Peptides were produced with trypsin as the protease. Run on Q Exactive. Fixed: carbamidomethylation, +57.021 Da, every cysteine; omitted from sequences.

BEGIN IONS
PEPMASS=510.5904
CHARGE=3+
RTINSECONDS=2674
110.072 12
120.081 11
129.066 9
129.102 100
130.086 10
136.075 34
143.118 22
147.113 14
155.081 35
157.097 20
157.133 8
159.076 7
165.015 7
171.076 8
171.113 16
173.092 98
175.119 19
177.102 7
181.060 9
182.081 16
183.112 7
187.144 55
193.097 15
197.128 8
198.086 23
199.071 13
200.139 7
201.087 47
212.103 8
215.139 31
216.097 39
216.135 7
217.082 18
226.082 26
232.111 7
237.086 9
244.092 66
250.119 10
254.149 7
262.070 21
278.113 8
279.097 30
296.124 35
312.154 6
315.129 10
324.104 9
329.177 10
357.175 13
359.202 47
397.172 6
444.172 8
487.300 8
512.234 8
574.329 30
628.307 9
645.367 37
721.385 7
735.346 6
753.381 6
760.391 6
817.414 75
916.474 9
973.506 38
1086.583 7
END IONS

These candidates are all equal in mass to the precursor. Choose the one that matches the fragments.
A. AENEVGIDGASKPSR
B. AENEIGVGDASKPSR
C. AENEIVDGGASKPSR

Candidate B. Matched b and y ions: 10 for A, 13 for B and 10 for C.

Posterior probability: 99%
Marked peaks: 173.092 (a2) | 817.414 (y8) | 244.092 (internal GDA) | 359.202 (y3) | 201.087 (b2) | 973.506 (y10) | 645.367 (y6) | 574.329 (y5) | 175.119 (y1) | 357.175 (internal NEI) | 315.129 (b3) | 916.474 (y9) | 444.172 (b4) | 487.300 (y4) | 1086.583 (y11) | 760.391 (y7)